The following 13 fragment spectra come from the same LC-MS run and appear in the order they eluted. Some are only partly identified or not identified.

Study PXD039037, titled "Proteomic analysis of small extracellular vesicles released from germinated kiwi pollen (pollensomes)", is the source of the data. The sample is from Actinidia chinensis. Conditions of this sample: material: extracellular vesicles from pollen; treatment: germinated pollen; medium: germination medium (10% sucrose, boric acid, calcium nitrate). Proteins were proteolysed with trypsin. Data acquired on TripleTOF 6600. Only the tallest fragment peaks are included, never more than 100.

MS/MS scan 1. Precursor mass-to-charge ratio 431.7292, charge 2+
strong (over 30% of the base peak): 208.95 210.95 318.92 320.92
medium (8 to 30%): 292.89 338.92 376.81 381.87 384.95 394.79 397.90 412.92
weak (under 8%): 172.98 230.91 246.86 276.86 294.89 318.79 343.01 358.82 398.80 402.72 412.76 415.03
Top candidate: unknown

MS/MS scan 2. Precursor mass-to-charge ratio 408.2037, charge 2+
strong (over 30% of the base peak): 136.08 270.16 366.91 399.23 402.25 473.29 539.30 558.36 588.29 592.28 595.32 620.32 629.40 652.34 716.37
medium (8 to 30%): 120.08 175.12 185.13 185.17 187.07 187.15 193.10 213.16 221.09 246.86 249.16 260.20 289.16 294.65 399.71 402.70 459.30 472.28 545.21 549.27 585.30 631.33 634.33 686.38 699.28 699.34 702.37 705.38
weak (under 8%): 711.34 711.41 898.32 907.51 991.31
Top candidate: YGSAYVR - possible, 40%
Peak annotations: 136.08 (imm(Y)), 175.12 (y1), 193.10 (a2), 221.09 (b2), 289.16 (y5-H2O++), 595.32 (y5), 634.33 (y6-H2O), 652.34 (y6)

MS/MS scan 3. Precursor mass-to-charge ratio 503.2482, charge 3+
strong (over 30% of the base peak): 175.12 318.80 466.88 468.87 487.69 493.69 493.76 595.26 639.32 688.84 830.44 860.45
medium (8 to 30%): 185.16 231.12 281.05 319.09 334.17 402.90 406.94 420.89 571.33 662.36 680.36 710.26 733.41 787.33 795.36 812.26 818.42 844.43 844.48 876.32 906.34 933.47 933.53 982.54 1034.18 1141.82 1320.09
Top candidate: no peptide assigned

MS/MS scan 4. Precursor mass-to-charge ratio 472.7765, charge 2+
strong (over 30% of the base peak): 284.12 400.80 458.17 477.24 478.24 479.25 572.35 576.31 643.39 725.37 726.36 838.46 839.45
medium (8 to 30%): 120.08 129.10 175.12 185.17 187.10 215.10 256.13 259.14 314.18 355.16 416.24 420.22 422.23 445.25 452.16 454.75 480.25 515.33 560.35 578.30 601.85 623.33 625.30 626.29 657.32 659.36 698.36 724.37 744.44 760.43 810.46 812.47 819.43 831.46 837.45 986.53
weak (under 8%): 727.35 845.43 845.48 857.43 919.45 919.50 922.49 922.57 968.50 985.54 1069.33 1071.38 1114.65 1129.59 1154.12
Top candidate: LSTAGQVIR - probable, 85%
Error: -7.0 ppm
Explained intensity: 16%
Backbone bonds with an ion: 6 of 8
Protein: Alcohol dehydrogenase 1 (CEY00_Acc12273, A0A2R6QYL8)
Peak annotations: 175.12 (y1), 416.24 (y8++), 515.33 (y4), 572.35 (y5), 643.39 (y6), 744.44 (y7), 831.46 (y8)

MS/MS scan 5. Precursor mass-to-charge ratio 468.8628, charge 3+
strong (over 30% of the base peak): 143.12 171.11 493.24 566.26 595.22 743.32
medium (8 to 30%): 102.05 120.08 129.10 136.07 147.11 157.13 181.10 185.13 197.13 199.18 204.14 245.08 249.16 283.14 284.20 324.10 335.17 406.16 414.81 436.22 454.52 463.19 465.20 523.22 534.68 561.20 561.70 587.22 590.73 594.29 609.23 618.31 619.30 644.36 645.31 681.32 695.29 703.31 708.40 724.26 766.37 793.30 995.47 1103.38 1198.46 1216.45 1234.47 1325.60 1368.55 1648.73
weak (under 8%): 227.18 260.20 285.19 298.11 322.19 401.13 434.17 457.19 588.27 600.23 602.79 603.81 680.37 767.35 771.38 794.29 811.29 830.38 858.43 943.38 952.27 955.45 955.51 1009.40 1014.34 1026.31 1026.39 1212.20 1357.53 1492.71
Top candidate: no peptide assigned

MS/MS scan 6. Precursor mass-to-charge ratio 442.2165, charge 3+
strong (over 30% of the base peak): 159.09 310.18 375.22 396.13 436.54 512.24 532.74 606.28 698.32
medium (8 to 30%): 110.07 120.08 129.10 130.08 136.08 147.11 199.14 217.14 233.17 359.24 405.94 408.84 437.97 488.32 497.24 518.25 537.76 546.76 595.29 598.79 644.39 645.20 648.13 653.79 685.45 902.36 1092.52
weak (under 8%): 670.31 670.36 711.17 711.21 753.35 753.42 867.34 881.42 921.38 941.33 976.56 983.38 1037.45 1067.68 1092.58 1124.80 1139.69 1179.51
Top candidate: LFAHGTWSDYK - probable, 90%
Error: +2.2 ppm
Explained intensity: 41%
Backbone bonds with an ion: 6 of 10
Peak annotations: 110.07 (imm(H)), 120.08 (imm(F)), 129.10 (y1-H2O), 147.11 (y1), 159.09 (imm(W)), 310.18 (y2), 436.54 (precursor-NH3+++), 512.24 (y4), 532.74 (y9++), 606.28 (y10++), 698.32 (y5)

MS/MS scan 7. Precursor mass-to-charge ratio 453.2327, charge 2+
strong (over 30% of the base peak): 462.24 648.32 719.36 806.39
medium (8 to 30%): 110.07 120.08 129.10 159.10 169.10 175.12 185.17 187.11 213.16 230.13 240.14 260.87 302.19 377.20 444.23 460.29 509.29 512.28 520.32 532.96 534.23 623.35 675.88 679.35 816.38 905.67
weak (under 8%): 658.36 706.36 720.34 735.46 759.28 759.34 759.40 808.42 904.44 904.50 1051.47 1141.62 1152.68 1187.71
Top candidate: VSAWWTR - probable, 90%
Error: -5.2 ppm
Explained intensity: 53%
Backbone bonds with an ion: 5 of 6
Protein: Protein TPLATE like (CEY00_Acc02483, A0A2R6RZ23)
Peak annotations: 169.10 (b2-H2O), 175.12 (y1), 240.14 (b3-H2O), 444.23 (b4), 462.24 (y3), 648.32 (y4), 719.36 (y5), 806.39 (y6)

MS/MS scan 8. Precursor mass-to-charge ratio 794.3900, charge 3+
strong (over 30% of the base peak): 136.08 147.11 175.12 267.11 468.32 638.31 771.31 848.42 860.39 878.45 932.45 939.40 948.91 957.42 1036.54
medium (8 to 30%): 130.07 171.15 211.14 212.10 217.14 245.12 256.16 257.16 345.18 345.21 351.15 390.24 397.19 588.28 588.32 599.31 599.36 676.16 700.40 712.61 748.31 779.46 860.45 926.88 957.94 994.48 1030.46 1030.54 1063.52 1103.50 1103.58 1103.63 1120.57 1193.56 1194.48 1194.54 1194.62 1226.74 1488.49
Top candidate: no confident match

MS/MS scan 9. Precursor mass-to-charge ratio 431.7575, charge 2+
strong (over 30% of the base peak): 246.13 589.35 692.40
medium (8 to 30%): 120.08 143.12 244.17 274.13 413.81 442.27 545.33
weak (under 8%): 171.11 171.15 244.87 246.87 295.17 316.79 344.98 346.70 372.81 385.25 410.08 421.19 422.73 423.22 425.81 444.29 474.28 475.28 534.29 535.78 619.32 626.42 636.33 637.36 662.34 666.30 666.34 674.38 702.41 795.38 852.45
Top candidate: not identified

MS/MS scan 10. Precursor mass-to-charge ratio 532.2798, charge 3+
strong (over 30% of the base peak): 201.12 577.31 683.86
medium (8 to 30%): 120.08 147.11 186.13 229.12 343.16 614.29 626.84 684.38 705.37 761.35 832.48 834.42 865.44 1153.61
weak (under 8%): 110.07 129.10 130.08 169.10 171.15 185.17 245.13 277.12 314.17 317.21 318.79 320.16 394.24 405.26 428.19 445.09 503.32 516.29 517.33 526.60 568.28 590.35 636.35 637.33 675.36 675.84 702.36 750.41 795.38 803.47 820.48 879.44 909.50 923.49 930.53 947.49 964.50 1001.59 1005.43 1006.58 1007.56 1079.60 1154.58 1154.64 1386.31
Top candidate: DLNVPFFHHEIVK - likely, 70%
Peak annotations: 110.07 (imm(H)), 120.08 (imm(F)), 129.10 (y1-H2O), 130.08 (y1-NH3), 147.11 (y1), 201.12 (a2), 229.12 (b2), 245.13 (int(PF)), 343.16 (b3), 526.60 (precursor-NH3+++), 577.31 (y9++), 626.84 (y10++), 675.36 (y11-NH3++), 683.86 (y11++), 909.50 (y7), 1153.61 (y9)

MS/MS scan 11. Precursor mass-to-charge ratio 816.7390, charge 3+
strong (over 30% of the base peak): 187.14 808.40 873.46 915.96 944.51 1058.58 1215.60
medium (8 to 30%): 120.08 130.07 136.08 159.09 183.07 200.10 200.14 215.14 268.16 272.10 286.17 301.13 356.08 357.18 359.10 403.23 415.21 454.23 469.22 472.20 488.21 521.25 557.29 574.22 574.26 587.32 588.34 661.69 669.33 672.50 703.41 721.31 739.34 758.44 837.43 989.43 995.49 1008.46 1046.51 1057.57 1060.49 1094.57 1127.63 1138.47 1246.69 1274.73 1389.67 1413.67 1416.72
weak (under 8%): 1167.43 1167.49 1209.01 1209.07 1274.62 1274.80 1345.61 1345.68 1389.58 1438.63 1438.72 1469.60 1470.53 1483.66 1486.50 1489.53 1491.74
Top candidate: no confident match

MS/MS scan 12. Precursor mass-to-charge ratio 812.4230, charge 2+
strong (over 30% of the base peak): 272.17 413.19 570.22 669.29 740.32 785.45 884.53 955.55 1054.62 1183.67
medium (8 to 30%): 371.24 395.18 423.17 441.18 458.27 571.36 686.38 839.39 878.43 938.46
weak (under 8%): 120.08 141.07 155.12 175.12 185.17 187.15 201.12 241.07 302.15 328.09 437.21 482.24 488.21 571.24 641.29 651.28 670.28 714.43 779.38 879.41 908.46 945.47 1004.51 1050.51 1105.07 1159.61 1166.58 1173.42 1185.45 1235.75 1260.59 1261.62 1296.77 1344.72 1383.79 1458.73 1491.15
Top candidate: none found

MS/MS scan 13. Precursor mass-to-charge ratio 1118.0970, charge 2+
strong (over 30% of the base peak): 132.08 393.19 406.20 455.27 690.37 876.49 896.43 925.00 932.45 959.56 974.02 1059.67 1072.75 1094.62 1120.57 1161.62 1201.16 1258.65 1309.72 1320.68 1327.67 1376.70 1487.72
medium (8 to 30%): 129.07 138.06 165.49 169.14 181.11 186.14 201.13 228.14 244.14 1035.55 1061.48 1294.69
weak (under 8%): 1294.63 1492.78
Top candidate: LYDLLLQNTSDLLDLVSSGR - possible, 60%
Peak annotations: 406.20 (y4), 959.56 (y9), 1161.62 (b10), 1258.65 (b11-H2O), 1376.70 (y13), 1487.72 (y14-NH3)